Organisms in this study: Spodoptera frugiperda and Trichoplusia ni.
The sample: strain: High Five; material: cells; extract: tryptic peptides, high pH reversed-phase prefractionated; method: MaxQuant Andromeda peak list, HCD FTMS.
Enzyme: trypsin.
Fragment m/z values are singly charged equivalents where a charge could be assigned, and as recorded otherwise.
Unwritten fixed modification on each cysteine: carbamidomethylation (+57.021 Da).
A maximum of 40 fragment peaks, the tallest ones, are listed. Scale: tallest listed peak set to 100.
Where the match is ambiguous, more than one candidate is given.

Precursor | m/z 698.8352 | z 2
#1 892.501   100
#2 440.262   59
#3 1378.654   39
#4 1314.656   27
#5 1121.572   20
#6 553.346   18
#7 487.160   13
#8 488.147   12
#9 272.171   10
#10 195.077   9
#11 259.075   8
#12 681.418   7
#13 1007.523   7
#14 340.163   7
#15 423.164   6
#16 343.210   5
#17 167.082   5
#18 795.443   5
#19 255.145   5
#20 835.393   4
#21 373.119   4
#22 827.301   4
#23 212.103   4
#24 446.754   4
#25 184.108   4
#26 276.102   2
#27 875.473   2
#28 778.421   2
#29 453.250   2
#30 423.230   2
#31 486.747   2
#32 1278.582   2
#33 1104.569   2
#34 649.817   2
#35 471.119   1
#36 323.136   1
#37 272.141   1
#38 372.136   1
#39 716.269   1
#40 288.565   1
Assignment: QM[Oxidation]NDPNQLPAPR
Reliability: confident
PTMs: oxidation on M2
Formula: C57H93N19O20S
Monoisotopic mass: 1395.6565 Da
Precursor error: -0.5 ppm
Backbone bonds with an ion: 9 of 11
Protein match: Gem-associated protein 5-like (LOC113507272, A0A7E5WYK4)
Residues: 916-927
Organism: Trichoplusia ni
Precursor neutral mass: 1395.656 Da
Order taken from the database: Q1-M2, P11-R12
What each peak is:
#1 892.501   100 = y8
#2 440.262   59 = y4
#3 1378.654   39 = none
#4 1314.656   27 = none
#5 1121.572   20 = y10
#6 553.346   18 = y5
#7 487.160   13 = b4-H2O
#8 488.147   12 = b4-NH3
#9 272.171   10 = y2
#10 195.077   9 = none
#11 259.075   8 = b2-NH3
#12 681.418   7 = none
#13 1007.523   7 = y9
#14 340.163   7 = internal PNQ
#15 423.164   6 = none
#16 343.210   5 = y3
#17 167.082   5 = none
#18 795.443   5 = y7
#19 255.145   5 = y2-NH3
#20 835.393   4 = none
#21 373.119   4 = b3-NH3
#22 827.301   4 = b7-NH3
#23 212.103   4 = b2-CH4SO
#24 446.754   4 = y8++
#25 184.108   4 = none
#26 276.102   2 = b2
#27 875.473   2 = y8-NH3
#28 778.421   2 = y7-NH3
#29 453.250   2 = none
#30 423.230   2 = none
#31 486.747   2 = none
#32 1278.582   2 = none
#33 1104.569   2 = none
#34 649.817   2 = none
#35 471.119   1 = none
#36 323.136   1 = none
#37 272.141   1 = none
#38 372.136   1 = b3-H2O
#39 716.269   1 = b6
#40 288.565   1 = none